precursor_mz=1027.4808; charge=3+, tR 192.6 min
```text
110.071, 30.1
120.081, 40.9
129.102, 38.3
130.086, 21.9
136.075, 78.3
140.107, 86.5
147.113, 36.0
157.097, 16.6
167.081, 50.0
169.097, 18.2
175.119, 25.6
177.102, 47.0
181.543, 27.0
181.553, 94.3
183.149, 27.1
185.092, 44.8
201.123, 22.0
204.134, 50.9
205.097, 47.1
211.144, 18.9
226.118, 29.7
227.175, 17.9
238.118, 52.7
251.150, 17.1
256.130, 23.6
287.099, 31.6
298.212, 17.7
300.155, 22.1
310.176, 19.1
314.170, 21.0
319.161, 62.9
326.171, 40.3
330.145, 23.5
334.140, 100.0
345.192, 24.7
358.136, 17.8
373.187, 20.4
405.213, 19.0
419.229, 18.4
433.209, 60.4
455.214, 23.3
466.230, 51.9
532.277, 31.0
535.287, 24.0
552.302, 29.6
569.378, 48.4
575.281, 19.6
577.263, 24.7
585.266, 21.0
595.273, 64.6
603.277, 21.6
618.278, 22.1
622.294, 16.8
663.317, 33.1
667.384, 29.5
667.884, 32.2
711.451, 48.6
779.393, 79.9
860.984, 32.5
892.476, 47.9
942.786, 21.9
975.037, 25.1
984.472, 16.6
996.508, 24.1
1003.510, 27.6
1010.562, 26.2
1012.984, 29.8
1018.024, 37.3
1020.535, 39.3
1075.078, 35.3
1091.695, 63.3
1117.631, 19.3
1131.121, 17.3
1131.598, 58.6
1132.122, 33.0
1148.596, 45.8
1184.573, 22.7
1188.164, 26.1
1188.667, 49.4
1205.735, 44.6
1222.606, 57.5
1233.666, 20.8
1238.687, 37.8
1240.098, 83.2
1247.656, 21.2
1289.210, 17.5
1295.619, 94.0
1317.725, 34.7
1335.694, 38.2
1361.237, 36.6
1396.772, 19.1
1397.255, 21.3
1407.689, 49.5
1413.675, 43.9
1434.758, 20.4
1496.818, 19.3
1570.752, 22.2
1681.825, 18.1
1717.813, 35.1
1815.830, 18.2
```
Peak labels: 147.113 (y1+ +K), 204.134 (y2+ +G), 319.161 (y3+ +D), 466.230 (y4+ +F), 595.273 (y5+ +E), 779.393 (y6+ +K(prop)), 892.476 (y7+ +L), 1020.535 (y8+ +Q), 1148.596 (y9+ +Q), 1247.656 (y10+ +V), 1407.689 (y11+ +C(cam)), 1570.752 (y12+ +Y), 1012.984 (y16++), 205.097 (b2+ +GF), 334.140 (b3+ +E), 433.209 (b4+ +V), 532.277 (b5+ +V), 129.102 (y1-H2O+), 130.086 (y1-NH3+), 577.263 (y5-H2O+), 1003.510 (y8-NH3+), 177.102 (a2+), 405.213 (a4+), 326.171 (PID internal), 455.214 (EPID internal), 618.278 (PIDEY internal), 120.081 (F immonium), 136.075 (Y immonium)
Candidate sequences:
- GFEVVYMTEPIDEYC(cam)VQQLK(prop)EFDGK (90%)
Mass error: +0.4 ppm; Order not fixed by the main ion series: G1-F2, Y6-E9, P10-E13

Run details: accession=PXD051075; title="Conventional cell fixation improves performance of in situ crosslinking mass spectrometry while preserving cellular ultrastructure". The study covers Escherichia coli and Homo sapiens. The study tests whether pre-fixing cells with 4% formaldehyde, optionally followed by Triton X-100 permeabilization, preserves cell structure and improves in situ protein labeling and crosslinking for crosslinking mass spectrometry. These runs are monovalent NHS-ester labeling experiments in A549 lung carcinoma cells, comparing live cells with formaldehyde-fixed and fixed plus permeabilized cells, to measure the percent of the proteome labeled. Sample conditions: strain: A549; material: cells; treatment: no fixation; dose: 1 mM labeling reagent; time: 30 min labeling; medium: Ham's F-12K with 10% FBS. Proteins were digested with trypsin. How were the spectra acquired? On Orbitrap Eclipse, using HCD.